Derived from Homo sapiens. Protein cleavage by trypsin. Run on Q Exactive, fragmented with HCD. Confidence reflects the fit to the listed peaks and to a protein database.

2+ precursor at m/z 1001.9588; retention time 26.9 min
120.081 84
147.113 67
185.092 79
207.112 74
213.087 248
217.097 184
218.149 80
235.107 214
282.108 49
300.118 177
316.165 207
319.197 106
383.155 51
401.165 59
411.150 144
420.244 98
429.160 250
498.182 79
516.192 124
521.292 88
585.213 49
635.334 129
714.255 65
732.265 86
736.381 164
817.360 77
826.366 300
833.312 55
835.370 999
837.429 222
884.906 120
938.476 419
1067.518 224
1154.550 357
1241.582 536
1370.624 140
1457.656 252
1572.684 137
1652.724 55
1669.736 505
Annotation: [(147.113, "y1 +K"), (218.149, "y2 +A"), (319.197, "y3 +T"), (420.244, "y4 +T"), (521.292, "y5 +T"), (635.334, "y6 +N"), (736.381, "y7 +T"), (837.429, "y8 +T"), (938.476, "y9 +T"), (1067.518, "y10 +E"), (1154.550, "y11 +S"), (1241.582, "y12 +S"), (1370.624, "y13 +E"), (1457.656, "y14 +S"), (1572.684, "y15 +D"), (1669.736, "y16 +P"), (835.370, "y16²⁺"), (884.906, "y17²⁺ +V"), (235.107, "b2 +FS"), (826.366, "y16-H2O²⁺"), (217.097, "b2-H2O"), (316.165, "b3-H2O"), (207.112, "a2"), (185.092, "int PD-CO"), (213.087, "int PD"), (282.108, "int PDS-H2O"), (300.118, "int PDS"), (429.160, "int PDSE"), (516.192, "int PDSES"), (120.081, "immonium F")]
Peptide: FSVPDSESSETTTNTTTAK
Confidence in the match: almost certain
Formula: C82H131N21O37 | Calculated monoisotopic mass: 2001.9015 Da | Protein match: Protein phosphatase 1 regulatory subunit 12B (PPP1R12B, O60237) | Taxon: Homo sapiens | Order taken from the database: F1-S2